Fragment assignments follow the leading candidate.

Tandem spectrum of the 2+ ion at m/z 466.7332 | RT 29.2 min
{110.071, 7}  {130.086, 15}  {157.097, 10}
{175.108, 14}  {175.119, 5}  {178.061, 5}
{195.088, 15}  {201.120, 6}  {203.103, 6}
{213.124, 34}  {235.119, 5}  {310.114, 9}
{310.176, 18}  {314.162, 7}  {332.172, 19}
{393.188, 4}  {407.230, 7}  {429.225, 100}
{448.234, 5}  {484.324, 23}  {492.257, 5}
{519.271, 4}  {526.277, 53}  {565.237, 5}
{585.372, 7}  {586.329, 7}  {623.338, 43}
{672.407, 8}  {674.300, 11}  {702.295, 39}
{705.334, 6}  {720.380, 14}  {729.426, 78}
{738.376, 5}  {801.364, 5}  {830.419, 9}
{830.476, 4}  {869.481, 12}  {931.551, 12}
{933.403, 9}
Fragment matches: 738.376: y7, 195.088: b2 +GH, 310.114: b3 +D, 565.237: b6 +PSA, 702.295: b7 +H, 801.364: b8 +V, 674.300: a7, 393.188: internal PSAH, 492.257: internal PSAHV, 110.071: imm(H)
Rank 1: GHDPSAHVL
Chance of being right: 99%
Next best: none found
Modifications: none | Monoisotopic mass: 931.4512 Da | Error: +0.7 ppm | Share of listed intensity explained: 16% | Backbone bonds with an ion: 5 of 8 | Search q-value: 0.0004 | Source protein: 5-oxoprolinase (OPLAH, O14841) | Species: Homo sapiens | Precursor neutral mass: 931.452 Da | Residues whose order the peaks leave open: G1-H2, P4-A6
Probable second peptide in the scan: TTGSTPVLR (2+, m/z 466.26): 175.119: y1, 203.103: b2, 484.324: y4, 585.372: y5, 672.407: y6, 729.426: y7, 830.476: y8

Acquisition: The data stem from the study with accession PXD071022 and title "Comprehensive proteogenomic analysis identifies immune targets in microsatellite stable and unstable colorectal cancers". The biological source of the sample is Homo sapiens. The sample: material: primary tumor tissue (colon); clinical group: colorectal adenocarcinoma; extract: HLA class I peptides (W6/32 immunoprecipitation). There was no protease digestion in this experiment. Instrument for these spectra: Orbitrap Ascend.